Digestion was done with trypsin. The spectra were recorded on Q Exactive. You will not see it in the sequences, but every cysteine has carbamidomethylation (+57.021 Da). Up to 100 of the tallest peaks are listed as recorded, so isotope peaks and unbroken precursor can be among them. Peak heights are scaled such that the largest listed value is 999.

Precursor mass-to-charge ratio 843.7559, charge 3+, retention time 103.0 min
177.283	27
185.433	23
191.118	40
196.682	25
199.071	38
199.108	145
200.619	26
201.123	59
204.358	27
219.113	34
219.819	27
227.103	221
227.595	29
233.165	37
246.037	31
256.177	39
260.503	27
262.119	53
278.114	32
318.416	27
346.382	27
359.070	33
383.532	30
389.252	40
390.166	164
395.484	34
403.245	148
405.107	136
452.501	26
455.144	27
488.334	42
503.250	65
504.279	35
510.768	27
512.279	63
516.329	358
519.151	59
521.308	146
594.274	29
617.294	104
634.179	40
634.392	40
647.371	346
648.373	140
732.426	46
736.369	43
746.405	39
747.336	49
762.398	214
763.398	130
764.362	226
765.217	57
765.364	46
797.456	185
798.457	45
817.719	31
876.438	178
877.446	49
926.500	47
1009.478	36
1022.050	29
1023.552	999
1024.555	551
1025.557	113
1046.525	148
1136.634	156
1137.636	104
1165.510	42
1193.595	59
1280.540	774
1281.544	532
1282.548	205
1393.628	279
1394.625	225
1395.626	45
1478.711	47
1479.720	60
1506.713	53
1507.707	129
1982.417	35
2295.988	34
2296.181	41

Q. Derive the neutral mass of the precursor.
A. 2528.246 Da, found by subtracting 1.00728 from the m/z and multiplying the difference by 3.

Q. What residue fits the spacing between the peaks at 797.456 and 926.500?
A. The match is glutamate (E): gap 129.044, residue mass 129.043.

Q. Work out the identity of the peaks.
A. 521.31 y4 | 634.39 y5 +L | 797.46 y6 +Y | 926.50 y7 +E | 1023.55 y8 +P | 512.28 y8++ | 1136.63 y9 +I | 256.18 b2 +RV | 403.25 b3 +F | 516.33 b4 +I | 647.37 b5 +M | 762.40 b6 +D | 876.44 b7 +N | 1165.51 b9 +CE | 1280.54 b10 +D | 1393.63 b11 +I | 1506.71 b12 +I | 389.25 y3-H2O | 504.28 y4-NH3 | 488.33 a4 | 1478.71 a12 | 199.11 PE-CO internal | 227.10 PE internal | 262.12 NF internal | 390.17 PEY internal | 405.11 CED internal | 503.25 IPEY internal | 519.15 DNCE internal | 617.29 PEYLN internal | 764.36 PEYLNF internal | 648.37 b5 13C | 763.40 b6 13C | 765.36 PEYLNF internal 13C | 798.46 y6 13C | 877.45 b7 13C | 1024.56 y8 13C | 1025.56 y8 13C2 | 1137.64 y9 13C | 1281.54 b10 13C | 1282.55 b10 13C2 | 1394.63 b11 13C | 1395.63 b11 13C2 | 1479.72 a12 13C

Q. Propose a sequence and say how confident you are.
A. {"RVFIMDNCEDIIPEYLNFIK": 0.99}

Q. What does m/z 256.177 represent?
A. Peak at m/z 256.177, assigned b2: the first 2 residues (RV), charge 1+.

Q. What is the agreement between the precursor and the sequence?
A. theoretical_mz=843.7554; error=+0.6 ppm.

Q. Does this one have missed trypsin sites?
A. 1 (after R1).